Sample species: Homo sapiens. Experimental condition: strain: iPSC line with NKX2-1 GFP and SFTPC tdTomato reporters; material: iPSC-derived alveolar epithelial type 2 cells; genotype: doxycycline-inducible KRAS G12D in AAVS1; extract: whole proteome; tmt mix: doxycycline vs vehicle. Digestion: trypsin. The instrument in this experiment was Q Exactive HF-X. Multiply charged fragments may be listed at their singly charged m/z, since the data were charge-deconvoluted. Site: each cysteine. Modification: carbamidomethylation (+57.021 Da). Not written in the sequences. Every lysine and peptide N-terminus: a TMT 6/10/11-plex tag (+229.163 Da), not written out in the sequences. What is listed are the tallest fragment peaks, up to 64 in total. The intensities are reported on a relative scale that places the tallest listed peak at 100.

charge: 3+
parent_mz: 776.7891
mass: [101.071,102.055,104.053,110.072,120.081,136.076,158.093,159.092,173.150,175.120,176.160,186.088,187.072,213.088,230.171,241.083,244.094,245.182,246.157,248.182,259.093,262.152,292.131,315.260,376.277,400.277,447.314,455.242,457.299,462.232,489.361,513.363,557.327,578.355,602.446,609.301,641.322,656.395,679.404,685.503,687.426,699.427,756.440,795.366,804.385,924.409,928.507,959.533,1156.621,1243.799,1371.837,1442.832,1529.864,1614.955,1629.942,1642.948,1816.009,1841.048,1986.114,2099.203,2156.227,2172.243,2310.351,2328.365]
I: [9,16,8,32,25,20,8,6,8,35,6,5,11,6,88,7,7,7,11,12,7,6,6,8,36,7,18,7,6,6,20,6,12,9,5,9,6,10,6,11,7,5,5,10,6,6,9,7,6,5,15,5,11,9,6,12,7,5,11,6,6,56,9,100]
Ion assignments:
175.120,y1
262.152,y2
1243.799,y9
1629.942,y13
1816.009,y15
1986.114,y17
400.277,b2
513.363,b3
699.427,b5
1442.832,b10
1529.864,b11
1642.948,b12
1841.048,b14
158.093,y1-NH3
315.260,a1
1614.955,a12
2328.365,precursor
102.055,imm. E
230.171,cleaved tag
Peptide call: LGLGEGAEEKSIPTLISR (prob. 99%)
Modifications: only the fixed ones
Bonds covered: 11 of 17
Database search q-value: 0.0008
Organism: Homo sapiens
Precursor neutral mass: 2327.345 Da
Order not shown by the fragments: G4-E5, G6-E9, P13-T14